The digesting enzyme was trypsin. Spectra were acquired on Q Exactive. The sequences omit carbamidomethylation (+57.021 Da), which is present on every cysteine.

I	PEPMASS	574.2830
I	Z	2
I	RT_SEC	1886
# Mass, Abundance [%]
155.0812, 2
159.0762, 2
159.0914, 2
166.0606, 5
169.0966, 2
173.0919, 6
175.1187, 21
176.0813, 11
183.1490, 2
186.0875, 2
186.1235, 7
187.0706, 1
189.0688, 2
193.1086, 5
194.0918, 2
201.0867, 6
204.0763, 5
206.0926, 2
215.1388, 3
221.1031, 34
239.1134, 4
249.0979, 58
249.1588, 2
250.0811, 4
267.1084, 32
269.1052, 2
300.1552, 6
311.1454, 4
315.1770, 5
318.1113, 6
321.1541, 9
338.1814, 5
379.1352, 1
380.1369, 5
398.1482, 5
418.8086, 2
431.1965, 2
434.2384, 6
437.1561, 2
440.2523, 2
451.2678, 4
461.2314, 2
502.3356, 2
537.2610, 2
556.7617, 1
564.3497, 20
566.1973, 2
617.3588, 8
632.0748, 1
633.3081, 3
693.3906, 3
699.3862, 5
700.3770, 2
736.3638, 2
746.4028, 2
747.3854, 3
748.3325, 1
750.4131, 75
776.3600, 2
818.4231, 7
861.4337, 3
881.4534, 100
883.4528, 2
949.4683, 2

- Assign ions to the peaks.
  - y1 +R, 175.12
- y2 +Y, 338.18
- y3 +L, 451.27
- y4 +I, 564.35
- y5 +E, 693.39
- y6 +G, 750.41
- y7 +M, 881.45
- b2 +EH, 267.11
- b3 +M, 398.15
- y2-NH3, 321.15
- y3-NH3, 434.24
- b2-H2O, 249.10
- b3-H2O, 380.14
- b4-H2O, 437.16
- b5-H2O, 566.20
- a2, 239.11
- internal-GE-CO, 159.08
- internal-GE, 187.07
- internal-MG, 189.07
- internal-HM, 269.11
- internal-GEI, 300.16
- internal-MGE, 318.11
- internal-MGEI, 431.20

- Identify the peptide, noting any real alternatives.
  #1 EHMGEILYR	near certain, 99%